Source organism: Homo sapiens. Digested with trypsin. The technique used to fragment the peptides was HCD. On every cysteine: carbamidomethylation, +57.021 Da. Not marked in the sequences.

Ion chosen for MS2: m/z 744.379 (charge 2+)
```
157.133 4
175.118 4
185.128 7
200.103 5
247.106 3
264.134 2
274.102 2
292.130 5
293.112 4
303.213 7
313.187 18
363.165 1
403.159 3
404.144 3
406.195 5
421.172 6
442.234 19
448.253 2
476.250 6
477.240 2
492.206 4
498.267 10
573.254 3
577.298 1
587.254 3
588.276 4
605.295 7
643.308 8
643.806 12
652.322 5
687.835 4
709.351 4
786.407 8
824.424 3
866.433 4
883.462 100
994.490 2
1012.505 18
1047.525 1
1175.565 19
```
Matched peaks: y1 (175.118); y2 (303.213); y6 (786.407); y7 (883.462); y7++ (442.234); y8 (1012.505); y9 (1175.565); y10++ (652.322); y11++ (687.835); b2 (185.128); b3 (313.187); b4 (476.250); b5 (605.295); y7-NH3 (866.433); y8-H2O (994.490); y10-H2O++ (643.308); y10-NH3++ (643.806); a2 (157.133); a4 (448.253); a5 (577.298); internal-AQ (200.103); internal-QY-CO (264.134); internal-QY (292.130); internal-YE (293.112); internal-AQY (363.165); internal-QYE-H2O (403.159); internal-QYE (421.172); internal-AQYE (492.206); internal-PPQEEK (709.351)
Sequences that fit:
  LAQYEPPQEEKR - 99%
PTMs: none
Calculated mass: 1486.7416 Da
Backbone bonds with an ion: 8 of 11
Protein: c-Myc-binding protein (MYCBP, Q99417)
Location: 90-101